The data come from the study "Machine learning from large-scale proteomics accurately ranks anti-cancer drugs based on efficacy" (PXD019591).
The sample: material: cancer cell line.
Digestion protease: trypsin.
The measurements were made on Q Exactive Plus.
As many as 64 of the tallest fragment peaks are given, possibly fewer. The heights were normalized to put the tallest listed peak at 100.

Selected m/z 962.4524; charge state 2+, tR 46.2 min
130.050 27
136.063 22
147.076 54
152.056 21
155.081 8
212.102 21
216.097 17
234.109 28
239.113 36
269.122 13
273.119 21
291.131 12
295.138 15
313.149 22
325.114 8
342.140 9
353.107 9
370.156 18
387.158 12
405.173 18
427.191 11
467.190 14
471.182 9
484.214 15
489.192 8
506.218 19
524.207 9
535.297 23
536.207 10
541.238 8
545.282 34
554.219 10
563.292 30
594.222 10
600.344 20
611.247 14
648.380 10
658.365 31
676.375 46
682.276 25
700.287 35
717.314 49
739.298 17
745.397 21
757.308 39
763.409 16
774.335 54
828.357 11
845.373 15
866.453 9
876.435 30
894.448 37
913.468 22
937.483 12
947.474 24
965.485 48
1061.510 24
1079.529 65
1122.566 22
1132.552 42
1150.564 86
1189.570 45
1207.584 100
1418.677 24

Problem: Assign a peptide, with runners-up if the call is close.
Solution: {"HTGPGILSMANAGPNTNGSQ": "confident, 99%"}

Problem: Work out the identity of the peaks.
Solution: y1 at 147.076; y2 at 234.109; y3 at 291.131; y4 at 405.173; y5 at 506.218; y7 at 717.314; y8 at 774.335; y9 at 845.373; b2 at 239.113; b6 at 563.292; b7 at 676.375; b8 at 763.409; b9 at 894.448; b10 at 965.485; b11 at 1079.529; b12 at 1150.564; b13 at 1207.584; b15 at 1418.677; y1-NH3 at 130.050; y2-H2O at 216.097; y3-H2O at 273.119; y4-H2O at 387.158; y5-NH3 at 489.192; y7-NH3 at 700.287; y8-NH3 at 757.308; b6-H2O at 545.282; b7-H2O at 658.365; b8-H2O at 745.397; b9-H2O at 876.435; b10-H2O at 947.474; b11-H2O at 1061.510; b12-H2O at 1132.552; b13-H2O at 1189.570; a6 at 535.297; a7 at 648.380; a9 at 866.453; a12 at 1122.566; int(GP) at 155.081; int(PN) at 212.102; int(GPN) at 269.122; int(PNT-H2O) at 295.138; int(PNT) at 313.149; int(PNTN) at 427.191; int(PNTNG) at 484.214

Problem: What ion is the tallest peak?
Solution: The ion b13 accounts for m/z 1207.584: the first 13 residues (HTGPGILSMANAG), charge 1+.